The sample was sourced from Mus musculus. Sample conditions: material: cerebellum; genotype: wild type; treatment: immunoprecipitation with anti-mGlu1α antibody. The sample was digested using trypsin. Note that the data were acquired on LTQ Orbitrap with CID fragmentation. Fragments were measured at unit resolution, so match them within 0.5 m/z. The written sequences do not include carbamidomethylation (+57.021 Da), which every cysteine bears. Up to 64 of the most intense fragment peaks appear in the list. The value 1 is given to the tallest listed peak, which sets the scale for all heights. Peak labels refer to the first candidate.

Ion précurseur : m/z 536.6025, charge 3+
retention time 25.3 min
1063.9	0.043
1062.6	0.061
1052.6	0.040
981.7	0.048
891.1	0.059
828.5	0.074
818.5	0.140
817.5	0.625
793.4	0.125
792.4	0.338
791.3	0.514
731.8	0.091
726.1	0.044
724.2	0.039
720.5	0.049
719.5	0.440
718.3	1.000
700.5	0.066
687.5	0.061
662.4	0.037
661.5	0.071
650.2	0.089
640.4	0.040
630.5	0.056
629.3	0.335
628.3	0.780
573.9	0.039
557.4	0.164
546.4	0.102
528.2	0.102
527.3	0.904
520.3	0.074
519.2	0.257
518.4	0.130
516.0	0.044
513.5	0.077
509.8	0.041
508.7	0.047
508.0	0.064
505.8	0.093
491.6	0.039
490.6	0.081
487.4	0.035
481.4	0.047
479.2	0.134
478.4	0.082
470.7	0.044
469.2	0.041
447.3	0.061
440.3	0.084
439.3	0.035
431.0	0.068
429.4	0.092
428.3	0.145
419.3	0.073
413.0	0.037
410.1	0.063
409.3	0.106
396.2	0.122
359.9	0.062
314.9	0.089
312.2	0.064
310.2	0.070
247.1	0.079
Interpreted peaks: 310.2 [y2], 312.2 [b3-H2O], 314.9 [b6(2+)], 396.2 [b7(2+)], 409.3 [y7(2+)], 447.3 [y3], 490.6 [y8(2+)], 546.4 [y4], 557.4 [b5], 628.3 [b6], 629.3 [b6 13C], 650.2 [b12(2+)], 661.5 [y5], 662.4 [y5 13C], 700.5 [y6-H2O], 718.3 [y6], 719.5 [y6 13C], 731.8 [b13(2+)], 791.3 [b7], 792.4 [b7 13C], 817.5 [y7], 818.5 [y7 13C], 1062.6 [b10]
Putative IDs:
  M[Oxidation]T[Dehydrated]VVQAYVGDVHYK 85%
PTMs: oxidation on M1 and dehydration on T2
Chemical formula: C73H110N18O21S
Error: +2.7 ppm
Share of listed intensity explained: 59%
Bonds covered: 9 of 13
Protein: Plasma membrane calcium-transporting ATPase 2 (Atp2b2, Q9R0K7)
Residues: 464-477
Taxon: Mus musculus